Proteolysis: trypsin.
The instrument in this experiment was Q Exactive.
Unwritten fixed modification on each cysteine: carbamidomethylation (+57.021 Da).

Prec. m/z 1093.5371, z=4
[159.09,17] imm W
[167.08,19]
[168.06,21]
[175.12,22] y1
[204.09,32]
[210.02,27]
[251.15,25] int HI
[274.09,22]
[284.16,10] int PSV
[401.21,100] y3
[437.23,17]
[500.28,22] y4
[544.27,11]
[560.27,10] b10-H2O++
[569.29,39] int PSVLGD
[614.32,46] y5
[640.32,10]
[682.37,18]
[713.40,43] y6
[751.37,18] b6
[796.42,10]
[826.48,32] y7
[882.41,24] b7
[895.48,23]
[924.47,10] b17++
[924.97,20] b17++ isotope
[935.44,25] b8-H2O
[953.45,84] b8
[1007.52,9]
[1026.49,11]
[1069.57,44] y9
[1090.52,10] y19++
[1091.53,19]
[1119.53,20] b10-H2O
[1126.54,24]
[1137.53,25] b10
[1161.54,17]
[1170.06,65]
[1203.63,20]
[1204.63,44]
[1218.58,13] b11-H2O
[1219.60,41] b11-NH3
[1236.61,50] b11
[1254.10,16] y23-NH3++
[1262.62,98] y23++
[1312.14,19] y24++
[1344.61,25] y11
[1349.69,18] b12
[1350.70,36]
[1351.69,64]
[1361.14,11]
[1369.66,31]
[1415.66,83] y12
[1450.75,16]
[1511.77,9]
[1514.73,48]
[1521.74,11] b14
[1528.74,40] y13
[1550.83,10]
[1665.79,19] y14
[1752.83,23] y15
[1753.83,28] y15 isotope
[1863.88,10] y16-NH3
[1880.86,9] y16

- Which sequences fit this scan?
  1. KTFSWTMAPSVLGDLNVSVSAEAVQSHIACDNEIVNVPER (99%)

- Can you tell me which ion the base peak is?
  The signal at m/z 401.21 is annotated y3: the last 3 residues (PER), charge 1+.

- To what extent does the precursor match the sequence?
  The theoretical m/z is 1093.5401, which gives an error of -2.7 ppm.